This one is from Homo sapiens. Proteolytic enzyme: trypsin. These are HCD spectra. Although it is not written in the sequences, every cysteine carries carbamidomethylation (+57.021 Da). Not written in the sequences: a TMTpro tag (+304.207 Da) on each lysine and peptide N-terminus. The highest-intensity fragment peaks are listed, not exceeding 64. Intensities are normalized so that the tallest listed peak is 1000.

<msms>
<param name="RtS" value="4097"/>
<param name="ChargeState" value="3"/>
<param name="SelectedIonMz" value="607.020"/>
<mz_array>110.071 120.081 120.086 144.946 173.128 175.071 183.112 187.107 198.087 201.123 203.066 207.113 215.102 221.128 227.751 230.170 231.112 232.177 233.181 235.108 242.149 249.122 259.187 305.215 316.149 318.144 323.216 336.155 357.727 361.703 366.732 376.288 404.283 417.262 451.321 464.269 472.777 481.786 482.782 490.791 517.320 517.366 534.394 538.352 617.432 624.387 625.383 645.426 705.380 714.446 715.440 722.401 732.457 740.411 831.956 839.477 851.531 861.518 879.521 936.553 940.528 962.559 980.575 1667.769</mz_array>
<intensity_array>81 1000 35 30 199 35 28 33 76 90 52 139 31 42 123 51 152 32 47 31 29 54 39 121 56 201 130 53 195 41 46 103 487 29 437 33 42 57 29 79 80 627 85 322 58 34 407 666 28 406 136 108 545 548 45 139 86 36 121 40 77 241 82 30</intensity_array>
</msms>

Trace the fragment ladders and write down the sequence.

For the precursor at m/z 607.020 in charge state 3+, the neutral mass is 1818.038 Da.

Start at 19.018 (water plus a proton) and follow the y series from the C-terminus:
y1 451.321: +432.303 = K(+304.21)
y2 538.352: +87.031 = S
y3 625.383: +87.031 = S
y4 740.411: +115.028 = D
y5 839.477: +99.066 = V
y6 940.528: +101.051 = T
Last y ion to MH+: 878.52 = a stretch that the mass alone does not identify

The b ions, taken from the N-terminus, build up from a proton (1.007):
b1 404.283: +403.276 = V with the terminal +304.21
b2 517.366: +113.083 = L/I
b3 645.426: +128.060 = Q
b4 732.457: +87.031 = S
b5 879.521: +147.064 = F
b6 980.575: +101.054 = T

The peptide VLQSFTVDSSK is the match, with a theoretical mass of 1818.038 Da. The mass differences alone cannot distinguish L from I.

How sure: very strong, 99%
Fragment matches: 120.081 = immonium F, 173.128 = TV-CO internal, 175.071 = SS internal, 183.112 = TV-H2O internal, 187.107 = VD-CO internal, 201.123 = TV internal, 203.066 = DS internal, 207.113 = SF-CO internal, 215.102 = VD internal, 221.128 = FT-CO internal, 231.112 = FT-H2O internal, 235.108 = SF internal, 242.149 = LQ internal, 249.122 = FT internal, 305.215 = tag ion, 316.149 = TVD internal, 318.144 = SFT-H2O internal, 336.155 = SFT internal, 361.703 = y4-H2O++, 376.288 = a1, 404.283 = b1, 451.321 = y1, 517.366 = b2, 538.352 = y2, 617.432 = a3, 625.383 = y3, 645.426 = b3, 714.446 = b4-H2O, 722.401 = y4-H2O, 732.457 = b4, 740.411 = y4, 839.477 = y5, 851.531 = a5, 861.518 = b5-H2O, 879.521 = b5, 940.528 = y6, 962.559 = b6-H2O, 980.575 = b6